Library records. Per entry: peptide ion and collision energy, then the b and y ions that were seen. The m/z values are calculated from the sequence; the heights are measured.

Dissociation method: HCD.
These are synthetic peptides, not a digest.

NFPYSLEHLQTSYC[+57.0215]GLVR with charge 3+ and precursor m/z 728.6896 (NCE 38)
175.119, 589 (y1)
262.119, 150 (b2)
274.187, 50 (y2)
359.171, 40 (b3)
444.293, 120 (y4)
604.324, 210 (y5)
667.338, 210 (y11(2+))
709.341, 100 (b12(2+))
767.387, 230 (y6)
831.917, 100 (y14(2+))
854.419, 380 (y7)
913.449, 160 (y15(2+))
955.467, 709 (y8)
961.975, 140 (y16(2+))
1083.525, 999 (y9)
1196.609, 649 (y10)
1333.668, 360 (y11)
1462.711, 170 (y12)

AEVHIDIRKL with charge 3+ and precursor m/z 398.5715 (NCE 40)
132.102, 28 (y1)
201.087, 127 (b2)
208.653, 14 (y3(2+))
260.197, 127 (y2)
265.195, 70 (y4(2+))
416.298, 394 (y3)
437.214, 28 (b4)
447.780, 155 (y7(2+))
529.382, 999 (y4)
644.409, 478 (y5)
757.493, 295 (y6)
894.552, 56 (y7)

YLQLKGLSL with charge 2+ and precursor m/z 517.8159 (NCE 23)
132.102, 150 (y1)
219.134, 280 (y2)
277.155, 470 (b2)
379.742, 140 (y7(2+))
389.239, 20 (y4)
405.213, 220 (b3)
436.284, 80 (y8(2+))
452.269, 40 (b8(2+))
517.334, 190 (y5)
630.419, 380 (y6)
646.392, 20 (b5)
703.414, 20 (b6)
758.477, 999 (y7)
816.498, 250 (b7)
871.561, 120 (y8)
903.530, 160 (b8)

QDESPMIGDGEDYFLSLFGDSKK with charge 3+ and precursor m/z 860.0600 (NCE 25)
147.113, 40 (y1)
244.093, 120 (b2)
362.240, 40 (y3)
373.135, 120 (b3)
441.240, 30 (y8(2+))
460.167, 140 (b4)
497.782, 20 (y9(2+))
534.288, 50 (y5)
571.316, 20 (y10(2+))
652.848, 40 (y11(2+))
681.357, 100 (y6)
688.261, 40 (b6)
710.361, 30 (y12(2+))
794.441, 30 (y7)
801.345, 70 (b7)
803.393, 80 (y14(2+))
858.366, 20 (b8)
860.907, 50 (y15(2+))
881.473, 120 (y8)
889.418, 939 (y16(2+))
945.960, 390 (y17(2+))
994.557, 90 (y9)
1011.480, 130 (y18(2+))
1060.006, 999 (y19(2+))
1103.522, 310 (y20(2+))
1141.625, 70 (y10)
1168.044, 150 (y21(2+))
1225.557, 60 (y22(2+))
1274.484, 20 (b12)
1304.688, 30 (y11)
1437.547, 20 (b13)

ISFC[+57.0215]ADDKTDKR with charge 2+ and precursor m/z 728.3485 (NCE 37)
175.119, 320 (y1)
201.123, 120 (b2)
303.214, 999 (y2)
418.241, 30 (y3)
439.222, 40 (y7(2+))
474.741, 30 (y8(2+))
519.289, 60 (y4)
554.756, 160 (y9(2+))
628.290, 90 (y10(2+))
647.383, 250 (y5)
671.806, 90 (y11(2+))
762.410, 180 (y6)
877.437, 200 (y7)
948.474, 330 (y8)
1108.505, 250 (y9)
1153.483, 30 (b10)
1255.574, 70 (y10)
1342.606, 50 (y11)

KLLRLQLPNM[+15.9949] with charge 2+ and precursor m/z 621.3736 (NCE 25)
166.053, 250 (y1)
242.186, 20 (b2)
280.096, 80 (y2)
377.149, 999 (y3)
433.303, 40 (b7(2+))
481.829, 110 (b8(2+))
490.233, 160 (y4)
511.371, 40 (b4)
538.851, 140 (b9(2+))
618.292, 20 (y5)
624.456, 30 (b5)
731.376, 30 (y6)
752.514, 170 (b6)
865.598, 889 (b7)
887.477, 30 (y7)
1000.561, 80 (y8)
1076.694, 70 (b9)
1113.645, 60 (y9)

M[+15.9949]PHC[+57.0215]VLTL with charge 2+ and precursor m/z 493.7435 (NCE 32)
132.102, 799 (y1)
233.150, 999 (y2)
245.095, 120 (b2)
271.596, 70 (b4(2+))
321.130, 200 (b5(2+))
382.154, 90 (b3)
428.196, 70 (b7(2+))
542.185, 220 (b4)
641.253, 859 (b5)
754.337, 500 (b6)
855.385, 100 (b7)

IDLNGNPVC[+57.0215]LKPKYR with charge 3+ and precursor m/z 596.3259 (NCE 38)
175.119, 280 (y1)
229.118, 490 (b2)
338.182, 70 (y2)
342.202, 30 (b3)
466.277, 40 (y3)
482.773, 250 (y7(2+))
532.308, 110 (y8(2+))
563.330, 999 (y4)
580.834, 709 (y9(2+))
637.856, 60 (y10(2+))
666.366, 140 (y11(2+))
691.425, 330 (y5)
723.388, 120 (y12(2+))
779.930, 40 (y13(2+))
804.509, 220 (y6)
823.431, 20 (b8)
837.443, 30 (y14(2+))
964.540, 579 (y7)
1063.608, 160 (y8)
1160.661, 500 (y9)
1274.704, 20 (y10)
1331.725, 40 (y11)

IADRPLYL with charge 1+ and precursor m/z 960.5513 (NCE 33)
185.128, 70 (b2)
295.165, 110 (y2)
300.155, 50 (b3)
456.257, 899 (b4)
505.302, 250 (y4)
661.403, 699 (y5)
666.393, 100 (b6)
829.457, 180 (b7)
847.467, 999 (y7)

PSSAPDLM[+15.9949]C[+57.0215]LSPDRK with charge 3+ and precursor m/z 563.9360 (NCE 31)
147.113, 460 (y1)
185.092, 300 (b2)
258.150, 110 (y4(2+))
272.124, 110 (b3)
301.666, 60 (y5(2+))
303.214, 290 (y2)
343.161, 200 (b4)
438.224, 80 (y7(2+))
511.742, 70 (y8(2+))
515.294, 589 (y4)
555.241, 380 (b6)
568.284, 300 (y9(2+))
602.326, 979 (y5)
668.325, 360 (b7)
674.323, 999 (y11(2+))
709.842, 250 (y12(2+))
715.410, 420 (y6)
753.358, 370 (y13(2+))
796.874, 559 (y14(2+))
875.440, 569 (y7)
975.391, 60 (b9)
1022.476, 130 (y8)
1135.560, 70 (y9)
1347.640, 60 (y11)

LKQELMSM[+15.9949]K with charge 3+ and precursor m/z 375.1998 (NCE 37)
147.113, 999 (y1)
242.186, 390 (b2)
250.147, 34 (b4(2+))
294.148, 425 (y2)
370.245, 436 (b3)
381.180, 896 (y3)
499.287, 299 (b4)
512.221, 402 (y4)
612.372, 34 (b5)
625.305, 46 (y5)
754.347, 23 (y6)

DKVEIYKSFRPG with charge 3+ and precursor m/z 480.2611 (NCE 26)
173.092, 40 (y2)
244.129, 130 (b2)
282.150, 40 (y5(2+))
329.193, 30 (y3)
343.198, 70 (b3)
346.198, 110 (y6(2+))
427.730, 80 (y7(2+))
438.745, 10 (b7(2+))
472.240, 60 (b4)
476.262, 110 (y4)
482.261, 30 (b8(2+))
484.272, 120 (y8(2+))
548.793, 260 (y9(2+))
563.294, 549 (y5)
585.324, 120 (b5)
598.327, 999 (y10(2+))
633.846, 20 (b10(2+))
662.375, 30 (y11(2+))
691.389, 160 (y6)
748.388, 90 (b6)
854.452, 50 (y7)
876.483, 20 (b7)